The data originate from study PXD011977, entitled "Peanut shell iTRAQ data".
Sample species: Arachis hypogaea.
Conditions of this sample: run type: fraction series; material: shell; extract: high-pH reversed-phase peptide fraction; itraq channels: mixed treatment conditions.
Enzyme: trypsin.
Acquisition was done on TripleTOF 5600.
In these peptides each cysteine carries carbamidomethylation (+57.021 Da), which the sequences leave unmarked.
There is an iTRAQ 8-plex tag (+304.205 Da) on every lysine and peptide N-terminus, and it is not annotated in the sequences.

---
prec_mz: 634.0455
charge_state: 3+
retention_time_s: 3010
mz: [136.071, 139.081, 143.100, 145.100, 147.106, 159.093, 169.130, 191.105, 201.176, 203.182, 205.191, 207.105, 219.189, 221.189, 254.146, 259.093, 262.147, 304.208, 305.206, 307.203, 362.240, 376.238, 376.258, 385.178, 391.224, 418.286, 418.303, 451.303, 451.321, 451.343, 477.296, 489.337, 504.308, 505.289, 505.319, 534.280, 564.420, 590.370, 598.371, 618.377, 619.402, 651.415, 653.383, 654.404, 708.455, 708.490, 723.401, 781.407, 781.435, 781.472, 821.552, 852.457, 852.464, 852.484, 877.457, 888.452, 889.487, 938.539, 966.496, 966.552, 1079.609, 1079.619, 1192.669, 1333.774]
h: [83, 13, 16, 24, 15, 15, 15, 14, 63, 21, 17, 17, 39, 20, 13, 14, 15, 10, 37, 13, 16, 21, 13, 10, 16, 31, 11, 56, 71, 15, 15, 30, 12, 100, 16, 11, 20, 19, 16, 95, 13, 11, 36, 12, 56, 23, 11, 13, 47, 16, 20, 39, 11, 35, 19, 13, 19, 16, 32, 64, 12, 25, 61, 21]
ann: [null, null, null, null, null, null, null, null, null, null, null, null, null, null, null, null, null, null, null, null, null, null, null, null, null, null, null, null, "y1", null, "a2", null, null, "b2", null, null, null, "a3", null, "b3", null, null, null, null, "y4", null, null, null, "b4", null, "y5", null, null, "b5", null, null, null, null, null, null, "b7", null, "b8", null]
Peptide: AEIYANLLGSLK [0.99]
Mods: only the fixed ones; Monoisotopic mass: 1899.1291 Da; Cleavages seen: 7 of 11; Protein match: Large ribosomal subunit protein uL10c (Ahy_A01g001343, A0A445ENA6); Precursor neutral mass: 1899.115 Da; Stretches of unproven order: A1-E2, N6-L7, G9-L11